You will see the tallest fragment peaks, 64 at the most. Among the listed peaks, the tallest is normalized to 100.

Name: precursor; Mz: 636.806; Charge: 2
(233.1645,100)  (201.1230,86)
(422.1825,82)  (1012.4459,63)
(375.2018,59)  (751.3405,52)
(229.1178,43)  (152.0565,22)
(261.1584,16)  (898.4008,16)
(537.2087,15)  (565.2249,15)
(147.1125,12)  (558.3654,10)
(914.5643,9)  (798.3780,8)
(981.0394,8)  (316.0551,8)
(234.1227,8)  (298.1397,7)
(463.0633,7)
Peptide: FINFLTN[Deamidated]SC[Carbamidomethyl]R
Chance of being right: 99%
Modified residues: deamidation on N7 and carbamidomethylation on C9
Molecular formula: C56H85N15O17S
Monoisotopic mass: 1271.5969 Da
Share of listed intensity explained: 62%
Cleavages seen: 5 of 9
Taxon: Caenorhabditis elegans
Measured neutral mass: 1271.597 Da
Annotated peaks:
ion	m/z
y3	422.1825
y4	537.2087
y6	751.3405
y7	898.4008
y8	1012.4459
b2	261.1584
b3	375.2018
a2	233.1645

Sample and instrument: Sampled organism(s): Caenorhabditis elegans. Sample details: material: whole worm lysate, RNA bait pulldown; time: gravid adult; medium: NGM plates with E. coli HB101. Digestion of the proteins employed trypsin. Data were collected on Q Exactive. Peaks come from MaxQuant's processed lists, in which most multiply charged fragments are given as 1+.